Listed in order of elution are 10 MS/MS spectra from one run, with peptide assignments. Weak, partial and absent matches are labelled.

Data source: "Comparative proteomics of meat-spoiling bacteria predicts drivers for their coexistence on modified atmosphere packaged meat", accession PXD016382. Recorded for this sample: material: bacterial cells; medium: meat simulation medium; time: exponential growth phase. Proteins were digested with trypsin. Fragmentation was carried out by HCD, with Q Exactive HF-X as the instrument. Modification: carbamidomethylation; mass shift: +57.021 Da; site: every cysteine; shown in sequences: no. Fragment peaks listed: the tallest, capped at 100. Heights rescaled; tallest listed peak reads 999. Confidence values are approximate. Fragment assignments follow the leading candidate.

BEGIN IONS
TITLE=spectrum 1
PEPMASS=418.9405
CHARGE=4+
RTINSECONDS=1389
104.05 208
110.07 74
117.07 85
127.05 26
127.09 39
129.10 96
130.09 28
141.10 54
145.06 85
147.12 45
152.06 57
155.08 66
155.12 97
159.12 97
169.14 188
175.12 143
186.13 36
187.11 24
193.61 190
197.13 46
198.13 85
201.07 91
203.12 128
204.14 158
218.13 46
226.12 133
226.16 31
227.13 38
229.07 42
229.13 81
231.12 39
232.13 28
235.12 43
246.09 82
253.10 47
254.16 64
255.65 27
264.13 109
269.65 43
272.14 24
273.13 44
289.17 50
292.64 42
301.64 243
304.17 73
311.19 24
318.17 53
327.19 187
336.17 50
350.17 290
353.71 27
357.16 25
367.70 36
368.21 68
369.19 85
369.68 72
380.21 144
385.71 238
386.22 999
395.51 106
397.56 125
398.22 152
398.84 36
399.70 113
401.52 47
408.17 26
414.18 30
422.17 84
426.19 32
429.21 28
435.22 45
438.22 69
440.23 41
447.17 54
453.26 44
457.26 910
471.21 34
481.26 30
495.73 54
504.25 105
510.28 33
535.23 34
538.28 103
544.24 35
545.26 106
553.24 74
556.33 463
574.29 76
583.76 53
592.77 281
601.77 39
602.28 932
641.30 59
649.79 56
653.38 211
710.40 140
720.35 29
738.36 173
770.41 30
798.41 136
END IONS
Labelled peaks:
* 147.12 = y1
* 204.14 = y2
* 504.25 = y6
* 641.30 = y7
* 738.36 = y8
* 369.68 = y8²⁺
* 438.22 = y9²⁺
* 495.73 = y10²⁺
* 544.24 = y11²⁺
* 592.77 = y12²⁺
* 395.51 = y12³⁺
* 649.79 = y13²⁺
* 145.06 = b2
* 129.10 = y1-H2O
* 130.09 = y1-NH3
* 186.13 = y2-H2O
* 187.11 = y2-NH3
* 429.21 = y5-H2O
* 720.35 = y8-H2O
* 535.23 = y11-H2O²⁺
* 583.76 = y12-H2O²⁺
* 127.05 = b2-H2O
* 226.12 = b3-H2O
* 357.16 = b4-H2O
* 471.21 = b5-H2O
* 117.07 = a2
* 104.05 = imm. M
* 110.07 = imm. H
Top hit: GSVMNPN[Ammonia-loss]DHPHGGGEGK, likely, 75%
Neutral mass: 1671.733 Da

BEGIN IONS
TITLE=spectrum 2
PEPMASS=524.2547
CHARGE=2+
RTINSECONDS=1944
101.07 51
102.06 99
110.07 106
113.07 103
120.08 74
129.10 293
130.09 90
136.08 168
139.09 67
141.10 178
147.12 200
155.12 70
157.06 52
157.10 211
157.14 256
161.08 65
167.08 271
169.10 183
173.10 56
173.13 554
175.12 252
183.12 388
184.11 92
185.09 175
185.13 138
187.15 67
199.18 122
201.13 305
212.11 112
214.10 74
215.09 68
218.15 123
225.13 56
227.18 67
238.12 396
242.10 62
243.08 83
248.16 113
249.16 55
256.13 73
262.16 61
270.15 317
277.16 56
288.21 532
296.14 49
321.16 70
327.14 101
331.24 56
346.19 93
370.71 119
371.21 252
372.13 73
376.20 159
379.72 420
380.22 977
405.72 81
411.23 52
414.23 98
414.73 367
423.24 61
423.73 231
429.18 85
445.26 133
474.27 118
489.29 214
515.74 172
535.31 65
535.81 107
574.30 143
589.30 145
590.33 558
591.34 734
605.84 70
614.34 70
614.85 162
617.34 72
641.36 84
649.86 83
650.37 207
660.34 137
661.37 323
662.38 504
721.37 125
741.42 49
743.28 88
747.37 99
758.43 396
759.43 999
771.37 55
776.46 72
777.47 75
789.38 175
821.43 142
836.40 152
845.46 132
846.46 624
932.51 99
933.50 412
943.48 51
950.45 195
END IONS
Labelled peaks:
* 175.12 = y1
* 346.19 = y3
* 445.26 = y4
* 574.30 = y5
* 721.37 = y6
* 836.40 = y7
* 950.45 = y8
* 212.11 = b2
* 327.14 = b3
* 184.11 = a2
* 515.74 = precursor-NH3²⁺
* 102.06 = imm. E
* 120.08 = imm. F
Top hit: PNDFEVGNR, very likely, 90%
Monoisotopic mass: 1046.4781 Da | Neutral mass: 1046.495 Da

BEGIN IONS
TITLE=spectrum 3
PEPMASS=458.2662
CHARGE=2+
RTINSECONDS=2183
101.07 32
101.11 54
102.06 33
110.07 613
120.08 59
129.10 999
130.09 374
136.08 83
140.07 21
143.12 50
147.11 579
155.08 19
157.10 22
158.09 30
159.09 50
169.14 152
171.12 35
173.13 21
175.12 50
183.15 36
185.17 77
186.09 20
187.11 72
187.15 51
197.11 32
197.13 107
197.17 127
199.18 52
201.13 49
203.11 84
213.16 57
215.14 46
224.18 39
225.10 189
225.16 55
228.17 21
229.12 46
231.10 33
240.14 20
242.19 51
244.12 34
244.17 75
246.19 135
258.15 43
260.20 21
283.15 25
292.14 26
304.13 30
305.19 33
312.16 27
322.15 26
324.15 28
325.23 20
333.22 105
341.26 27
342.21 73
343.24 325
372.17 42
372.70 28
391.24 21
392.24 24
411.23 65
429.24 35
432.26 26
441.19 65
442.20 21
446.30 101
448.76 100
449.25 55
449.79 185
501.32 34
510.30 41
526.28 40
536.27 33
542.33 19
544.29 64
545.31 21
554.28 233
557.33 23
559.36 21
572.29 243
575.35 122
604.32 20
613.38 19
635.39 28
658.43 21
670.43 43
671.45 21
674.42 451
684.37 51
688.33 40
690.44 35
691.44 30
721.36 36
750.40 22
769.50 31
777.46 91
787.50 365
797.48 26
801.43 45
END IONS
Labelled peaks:
* 147.11 = y1
* 246.19 = y2
* 343.24 = y3
* 777.46 = y7
* 225.10 = b2
* 372.17 = b3
* 572.29 = b5
* 129.10 = y1-H2O
* 130.09 = y1-NH3
* 228.17 = y2-H2O
* 325.23 = y3-H2O
* 554.28 = b5-H2O
* 750.40 = b7-H2O
* 197.11 = a2
* 544.29 = a5
* 448.76 = precursor-H2O²⁺
* 449.25 = precursor-NH3²⁺
* 304.13 = internal-SFS-H2O
* 322.15 = internal-SFS
* 101.11 = imm. K
* 110.07 = imm. H
* 120.08 = imm. F
Top hit: HSFSIPVK picked at isotope +1, near certain, 99%
Monoisotopic mass: 913.5022 Da | From protein: Class I SAM-dependent methyltransferase (CKN69_03590, A0A2R7ZTL5) | Position in protein: 13-20 | Neutral mass: 914.518 Da (M+1 peak)

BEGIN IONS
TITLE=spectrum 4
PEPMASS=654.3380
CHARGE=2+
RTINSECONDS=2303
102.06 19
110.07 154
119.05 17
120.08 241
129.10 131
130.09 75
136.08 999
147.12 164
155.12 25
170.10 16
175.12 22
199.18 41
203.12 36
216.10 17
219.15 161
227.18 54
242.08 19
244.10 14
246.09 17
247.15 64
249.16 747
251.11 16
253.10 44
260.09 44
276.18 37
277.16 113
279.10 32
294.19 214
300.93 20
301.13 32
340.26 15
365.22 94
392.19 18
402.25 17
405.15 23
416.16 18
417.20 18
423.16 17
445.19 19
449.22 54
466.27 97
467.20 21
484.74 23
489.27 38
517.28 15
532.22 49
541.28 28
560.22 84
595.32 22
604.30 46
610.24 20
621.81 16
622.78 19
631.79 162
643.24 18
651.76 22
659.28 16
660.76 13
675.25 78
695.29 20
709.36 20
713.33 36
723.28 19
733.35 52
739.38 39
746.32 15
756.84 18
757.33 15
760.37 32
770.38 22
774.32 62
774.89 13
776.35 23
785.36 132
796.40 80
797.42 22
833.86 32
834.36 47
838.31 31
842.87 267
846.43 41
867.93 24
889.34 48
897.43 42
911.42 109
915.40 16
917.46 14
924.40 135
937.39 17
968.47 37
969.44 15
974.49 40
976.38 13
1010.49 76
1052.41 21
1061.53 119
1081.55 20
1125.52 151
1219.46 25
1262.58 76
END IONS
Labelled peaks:
* 147.12 = y1
* 489.27 = y5
* 604.30 = y6
* 733.35 = y7
* 846.43 = y8
* 917.46 = y9
* 974.49 = y10
* 1061.53 = y11
* 247.15 = b2
* 129.10 = y1-H2O
* 130.09 = y1-NH3
* 219.15 = a2
* 102.06 = imm. E
* 120.08 = imm. F
Top hit: VFSGAIEN[Deamidated]GGEVK, very likely, 95%
Monoisotopic mass: 1306.6405 Da | From protein: Aspartate--tRNA ligase (aspS, A0AAW8RAH5) | Position in protein: 312-324 | Neutral mass: 1306.661 Da

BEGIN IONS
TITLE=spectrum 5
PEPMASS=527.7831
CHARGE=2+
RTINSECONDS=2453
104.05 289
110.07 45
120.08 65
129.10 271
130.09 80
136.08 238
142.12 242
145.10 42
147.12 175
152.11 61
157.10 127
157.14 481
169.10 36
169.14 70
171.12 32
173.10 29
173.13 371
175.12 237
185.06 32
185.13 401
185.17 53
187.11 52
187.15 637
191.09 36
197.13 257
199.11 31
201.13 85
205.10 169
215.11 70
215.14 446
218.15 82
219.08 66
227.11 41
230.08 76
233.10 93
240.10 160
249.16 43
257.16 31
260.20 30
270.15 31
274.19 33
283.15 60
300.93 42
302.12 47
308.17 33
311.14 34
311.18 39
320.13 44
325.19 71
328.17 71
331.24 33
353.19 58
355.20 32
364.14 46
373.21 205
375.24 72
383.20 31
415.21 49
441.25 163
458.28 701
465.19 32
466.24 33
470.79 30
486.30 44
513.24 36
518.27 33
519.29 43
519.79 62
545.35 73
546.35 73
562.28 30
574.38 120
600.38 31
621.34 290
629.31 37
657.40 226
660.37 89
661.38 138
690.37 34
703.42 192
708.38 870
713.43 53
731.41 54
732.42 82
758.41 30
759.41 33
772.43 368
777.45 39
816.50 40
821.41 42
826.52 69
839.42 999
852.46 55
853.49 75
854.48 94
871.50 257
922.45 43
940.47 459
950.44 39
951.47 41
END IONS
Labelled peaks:
* 175.12 = y1
* 274.19 = y2
* 458.28 = y4
* 621.34 = y5
* 311.18 = y5²⁺
* 708.38 = y6
* 839.42 = y7
* 940.47 = y8
* 215.14 = b2
* 257.16 = y2-NH3
* 441.25 = y4-NH3
* 690.37 = y6-H2O
* 821.41 = y7-H2O
* 197.13 = b2-H2O
* 328.17 = b3-H2O
* 415.21 = b4-H2O
* 187.15 = a2
* 191.09 = internal-MS-CO
* 205.10 = internal-TM-CO
* 219.08 = internal-MS
* 233.10 = internal-TM
* 302.12 = internal-TMS-H2O
* 320.13 = internal-TMS
* 104.05 = imm. M
* 136.08 = imm. Y
Top hit: ITMSYPSVR picked at isotope +1, near certain, 99%
Monoisotopic mass: 1052.5325 Da | From protein: Orotate phosphoribosyltransferase (pyrE, A0AAW8R7P4) | Position in protein: 41-49 | Neutral mass: 1053.552 Da (M+1 peak)

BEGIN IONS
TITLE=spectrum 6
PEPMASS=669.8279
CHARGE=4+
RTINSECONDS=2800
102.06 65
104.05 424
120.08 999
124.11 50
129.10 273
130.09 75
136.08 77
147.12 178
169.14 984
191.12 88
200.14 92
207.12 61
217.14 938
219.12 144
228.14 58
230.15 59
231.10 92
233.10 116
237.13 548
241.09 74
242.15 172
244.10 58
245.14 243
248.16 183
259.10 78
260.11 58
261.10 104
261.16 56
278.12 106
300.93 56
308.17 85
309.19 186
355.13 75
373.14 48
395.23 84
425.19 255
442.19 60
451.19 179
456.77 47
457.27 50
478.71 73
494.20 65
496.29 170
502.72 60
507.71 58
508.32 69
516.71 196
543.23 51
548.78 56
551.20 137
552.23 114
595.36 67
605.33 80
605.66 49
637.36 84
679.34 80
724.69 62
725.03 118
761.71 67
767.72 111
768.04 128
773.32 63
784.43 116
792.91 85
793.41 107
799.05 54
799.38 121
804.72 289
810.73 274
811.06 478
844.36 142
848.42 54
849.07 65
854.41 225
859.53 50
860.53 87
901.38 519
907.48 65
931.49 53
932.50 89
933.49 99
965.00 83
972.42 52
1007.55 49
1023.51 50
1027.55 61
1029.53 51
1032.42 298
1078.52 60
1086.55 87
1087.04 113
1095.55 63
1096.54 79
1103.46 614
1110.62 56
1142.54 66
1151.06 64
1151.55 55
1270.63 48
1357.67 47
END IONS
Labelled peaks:
* 147.12 = y1
* 248.16 = y2
* 395.23 = y3
* 508.32 = y4
* 637.36 = y5
* 784.43 = y6
* 456.77 = y7²⁺
* 1027.55 = y8
* 1270.63 = y10
* 1357.67 = y11
* 679.34 = y11²⁺
* 792.91 = y13²⁺
* 907.48 = y15²⁺
* 605.33 = y15³⁺
* 965.00 = y16²⁺
* 1029.53 = y17²⁺
* 1086.55 = y18²⁺
* 724.69 = y18³⁺
* 1151.06 = y19²⁺
* 767.72 = y19³⁺
* 810.73 = y20³⁺
* 854.41 = y21³⁺
* 245.14 = b2
* 129.10 = y1-H2O
* 130.09 = y1-NH3
* 230.15 = y2-H2O
* 848.42 = y14-NH3²⁺
* 1142.54 = y19-NH3²⁺
* 217.14 = a2
* 355.13 = internal-EEN-H2O
* 373.14 = internal-EEN
* 102.06 = imm. E
* 104.05 = imm. M
* 120.08 = imm. F
* 457.27 = y7²⁺ iso1
* 725.03 = y18³⁺ iso1
* 793.41 = y13²⁺ iso1
* 811.06 = y20³⁺ iso1
Top hit: LMEENEDTKNLSNEDKFELFTK picked at isotope +2, toss-up, 60%; or LMEEN[Deamidated]EDTKNLSNEDKFELFTK picked at isotope +1, toss-up, 40%
Either deamidation, or the instrument picked a heavier isotope.
From protein: TetR/AcrR family transcriptional regulator (CKN69_01895, A0A2R7ZYW9) | Position in protein: 123-144 | Neutral mass: 2675.282 Da (M+2 peak)

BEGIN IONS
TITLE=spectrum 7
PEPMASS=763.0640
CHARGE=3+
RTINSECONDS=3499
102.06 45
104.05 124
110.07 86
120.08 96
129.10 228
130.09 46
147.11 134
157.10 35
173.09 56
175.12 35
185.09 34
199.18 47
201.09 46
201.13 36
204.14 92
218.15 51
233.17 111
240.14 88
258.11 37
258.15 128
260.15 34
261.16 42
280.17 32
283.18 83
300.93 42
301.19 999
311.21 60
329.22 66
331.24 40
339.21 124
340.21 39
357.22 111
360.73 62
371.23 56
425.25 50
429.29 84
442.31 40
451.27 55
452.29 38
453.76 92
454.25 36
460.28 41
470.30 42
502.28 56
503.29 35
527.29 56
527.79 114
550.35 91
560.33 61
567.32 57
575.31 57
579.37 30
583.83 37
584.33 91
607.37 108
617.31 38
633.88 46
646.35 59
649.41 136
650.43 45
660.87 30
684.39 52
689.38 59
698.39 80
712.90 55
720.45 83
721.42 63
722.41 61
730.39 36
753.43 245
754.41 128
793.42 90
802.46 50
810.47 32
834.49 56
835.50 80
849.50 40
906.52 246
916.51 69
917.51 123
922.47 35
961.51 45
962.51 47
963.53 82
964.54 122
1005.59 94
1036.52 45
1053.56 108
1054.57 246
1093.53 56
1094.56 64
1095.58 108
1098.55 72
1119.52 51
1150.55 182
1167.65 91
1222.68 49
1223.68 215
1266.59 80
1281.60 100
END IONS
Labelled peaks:
* 147.11 = y1
* 218.15 = y2
* 331.24 = y3
* 460.28 = y4
* 575.31 = y5
* 646.35 = y6
* 793.42 = y7
* 922.47 = y8
* 1093.53 = y10
* 1150.55 = y11
* 1281.60 = y12
* 451.27 = b4
* 550.35 = b5
* 649.41 = b6
* 720.45 = b7
* 360.73 = b7²⁺
* 849.50 = b8
* 425.25 = b8²⁺
* 906.52 = b9
* 453.76 = b9²⁺
* 1005.59 = b10
* 503.29 = b10²⁺
* 129.10 = y1-H2O
* 130.09 = y1-NH3
* 201.13 = y2-NH3
* 258.11 = internal-AEG
* 102.06 = imm. E
* 104.05 = imm. M
* 110.07 = imm. H
* 120.08 = imm. F
Top hit: HSLIVVAEGVMGGNEFADELAK picked at isotope +1, near certain, 99%
Monoisotopic mass: 2285.1362 Da | From protein: ATP-dependent 6-phosphofructokinase (pfkA, A0A2R8A0G9) | Position in protein: 215-236 | Neutral mass: 2286.170 Da (M+1 peak)

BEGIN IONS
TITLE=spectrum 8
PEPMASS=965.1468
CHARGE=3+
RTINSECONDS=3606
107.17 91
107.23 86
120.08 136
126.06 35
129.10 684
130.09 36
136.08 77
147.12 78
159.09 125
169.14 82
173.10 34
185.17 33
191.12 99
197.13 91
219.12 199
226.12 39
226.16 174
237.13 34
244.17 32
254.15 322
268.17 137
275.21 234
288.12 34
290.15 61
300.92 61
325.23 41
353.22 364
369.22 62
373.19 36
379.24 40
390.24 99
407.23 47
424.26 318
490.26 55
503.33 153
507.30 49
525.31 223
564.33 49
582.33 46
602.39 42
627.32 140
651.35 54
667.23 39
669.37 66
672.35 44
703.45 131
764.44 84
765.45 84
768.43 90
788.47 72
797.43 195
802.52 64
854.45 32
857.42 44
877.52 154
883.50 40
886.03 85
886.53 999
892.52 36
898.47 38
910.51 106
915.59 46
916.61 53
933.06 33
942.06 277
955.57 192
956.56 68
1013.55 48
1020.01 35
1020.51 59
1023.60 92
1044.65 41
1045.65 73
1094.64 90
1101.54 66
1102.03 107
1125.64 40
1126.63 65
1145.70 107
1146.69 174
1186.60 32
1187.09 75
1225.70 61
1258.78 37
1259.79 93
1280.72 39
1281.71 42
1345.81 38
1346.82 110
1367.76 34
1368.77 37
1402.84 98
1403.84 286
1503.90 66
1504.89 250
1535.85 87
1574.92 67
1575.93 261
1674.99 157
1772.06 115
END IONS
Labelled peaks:
* 147.12 = y1
* 490.26 = y4
* 627.32 = y5
* 797.43 = y7
* 910.51 = y8
* 1023.60 = y9
* 1094.64 = y10
* 1280.72 = y11
* 1367.76 = y12
* 1535.85 = y14
* 768.43 = y14²⁺
* 854.45 = y16²⁺
* 1020.01 = y19²⁺
* 1101.54 = y20²⁺
* 1186.60 = y22²⁺
* 219.12 = b2
* 290.15 = b3
* 129.10 = y1-H2O
* 130.09 = y1-NH3
* 373.19 = b4-H2O
* 672.35 = b7-H2O
* 191.12 = a2
* 120.08 = imm. F
* 136.08 = imm. Y
* 159.09 = imm. W
* 1020.51 = y19²⁺ iso1
* 1102.03 = y20²⁺ iso1
* 1187.09 = y22²⁺ iso1
* 1281.71 = y11 iso1
* 1368.77 = y12 iso1
Top hit: FAATEGLYEDSGDPASWALLGIHDVEK picked at isotope +2, near certain, 99%
Monoisotopic mass: 2890.3661 Da | Neutral mass: 2892.419 Da (M+2 peak)

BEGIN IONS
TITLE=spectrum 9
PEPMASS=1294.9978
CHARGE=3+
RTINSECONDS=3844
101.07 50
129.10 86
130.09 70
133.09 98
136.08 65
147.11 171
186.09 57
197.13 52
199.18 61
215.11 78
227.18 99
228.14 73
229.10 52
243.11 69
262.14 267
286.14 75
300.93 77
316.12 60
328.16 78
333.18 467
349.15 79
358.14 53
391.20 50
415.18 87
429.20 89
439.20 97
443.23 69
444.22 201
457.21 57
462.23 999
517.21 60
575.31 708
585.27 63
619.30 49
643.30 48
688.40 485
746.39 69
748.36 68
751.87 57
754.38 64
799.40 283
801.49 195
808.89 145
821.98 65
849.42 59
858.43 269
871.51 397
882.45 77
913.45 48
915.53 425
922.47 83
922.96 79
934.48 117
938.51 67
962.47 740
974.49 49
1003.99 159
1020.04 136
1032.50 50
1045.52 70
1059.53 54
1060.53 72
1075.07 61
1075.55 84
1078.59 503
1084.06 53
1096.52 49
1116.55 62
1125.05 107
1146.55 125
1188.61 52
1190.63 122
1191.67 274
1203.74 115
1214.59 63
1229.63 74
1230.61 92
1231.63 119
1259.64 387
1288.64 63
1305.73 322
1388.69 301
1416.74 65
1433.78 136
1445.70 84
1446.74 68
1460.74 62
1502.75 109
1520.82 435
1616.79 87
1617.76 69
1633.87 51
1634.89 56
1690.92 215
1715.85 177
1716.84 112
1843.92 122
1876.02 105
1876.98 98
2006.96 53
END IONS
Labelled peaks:
* 147.11 = y1
* 262.14 = y2
* 333.18 = y3
* 462.23 = y4
* 575.31 = y5
* 688.40 = y6
* 801.49 = y7
* 915.53 = y8
* 1078.59 = y9
* 1191.67 = y10
* 1305.73 = y11
* 1433.78 = y12
* 1520.82 = y13
* 1690.92 = y15
* 1876.02 = y17
* 938.51 = y17²⁺
* 1020.04 = y18²⁺
* 1084.06 = y19²⁺
* 1190.63 = y21²⁺
* 1460.74 = y27²⁺
* 215.11 = b2
* 286.14 = b3
* 415.18 = b4
* 643.30 = b6
* 799.40 = b7
* 962.47 = b8
* 1059.53 = b9
* 1146.55 = b10
* 1259.64 = b11
* 1388.69 = b12
* 1445.70 = b13
* 1502.75 = b14
* 751.87 = b14²⁺
* 1616.79 = b15
* 808.89 = b15²⁺
* 1715.85 = b16
* 858.43 = b16²⁺
* 1843.92 = b17
* 922.47 = b17²⁺
* 2006.96 = b18
* 1003.99 = b18²⁺
* 1032.50 = b19²⁺
* 1096.52 = b20²⁺
* 1125.05 = b21²⁺
* 129.10 = y1-H2O
* 130.09 = y1-NH3
* 444.22 = y4-H2O
* 1416.74 = y12-NH3
* 1075.07 = y19-H2O²⁺
* 1075.55 = y19-NH3²⁺
* 391.20 = b7-H2O²⁺
* 849.42 = b16-H2O²⁺
* 913.45 = b17-H2O²⁺
* 934.48 = a8
* 1288.64 = precursor-H2O³⁺
* 186.09 = internal-GQ
* 199.18 = internal-LL-CO
* 227.18 = internal-LL
* 228.14 = internal-VQ
* 229.10 = internal-GGN
* 243.11 = internal-QN
* 316.12 = internal-DAE
* 349.15 = internal-QYG
* 358.14 = internal-EGGN
* 429.20 = internal-DAEL
* 101.07 = imm. Q
* 136.08 = imm. Y
* 1060.53 = b9 iso1
Top hit: VDAELDRYPSIEGGNVQYGQGLSQNLYNLLIEADK picked at isotope +1, near certain, 99%
Monoisotopic mass: 3880.9119 Da | From protein: Chaperone protein ClpB (clpB, A0A5F0MCG8) | Position in protein: 63-97 | Neutral mass: 3881.972 Da (M+1 peak)

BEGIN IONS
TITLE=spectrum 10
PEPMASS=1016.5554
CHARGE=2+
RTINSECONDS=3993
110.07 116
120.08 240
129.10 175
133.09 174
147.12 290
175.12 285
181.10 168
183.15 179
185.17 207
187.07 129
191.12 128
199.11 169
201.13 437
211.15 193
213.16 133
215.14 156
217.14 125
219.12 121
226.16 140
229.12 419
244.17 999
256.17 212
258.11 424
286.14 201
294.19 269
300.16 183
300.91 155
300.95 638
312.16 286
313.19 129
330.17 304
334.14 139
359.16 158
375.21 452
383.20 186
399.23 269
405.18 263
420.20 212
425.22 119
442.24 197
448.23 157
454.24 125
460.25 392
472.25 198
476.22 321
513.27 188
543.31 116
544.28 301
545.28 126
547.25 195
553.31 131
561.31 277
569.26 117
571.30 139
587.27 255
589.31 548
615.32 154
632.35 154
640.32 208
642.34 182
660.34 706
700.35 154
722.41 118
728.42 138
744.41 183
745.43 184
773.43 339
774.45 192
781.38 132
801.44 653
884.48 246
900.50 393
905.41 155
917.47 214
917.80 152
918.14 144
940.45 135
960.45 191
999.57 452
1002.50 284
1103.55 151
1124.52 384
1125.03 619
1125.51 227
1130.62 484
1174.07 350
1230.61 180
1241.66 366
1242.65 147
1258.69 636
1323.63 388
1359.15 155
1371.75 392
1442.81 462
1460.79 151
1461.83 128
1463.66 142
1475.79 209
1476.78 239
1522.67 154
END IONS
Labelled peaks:
* 147.12 = y1
* 244.17 = y2
* 375.21 = y3
* 744.41 = y7
* 801.44 = y8
* 900.50 = y9
* 999.57 = y10
* 1130.62 = y11
* 1258.69 = y12
* 1371.75 = y13
* 1442.81 = y14
* 219.12 = b2
* 405.18 = b4
* 476.22 = b5
* 589.31 = b6
* 660.34 = b7
* 773.43 = b8
* 129.10 = y1-H2O
* 226.16 = y2-H2O
* 1241.66 = y12-NH3
* 571.30 = b6-H2O
* 642.34 = b7-H2O
* 884.48 = b9-NH3
* 191.12 = a2
* 448.23 = a5
* 561.31 = a6
* 632.35 = a7
* 256.17 = internal-ALA
* 258.11 = internal-GEA
* 334.14 = internal-FGE
* 120.08 = imm. F
Top hit: AFGEALAIQMVVGNAALMPK picked at isotope +1, near certain, 99%
Monoisotopic mass: 2030.0693 Da | From protein: Phosphate transport system permease protein (pstC, A0A2R7ZY72) | Position in protein: 229-248 | Neutral mass: 2031.096 Da (M+1 peak)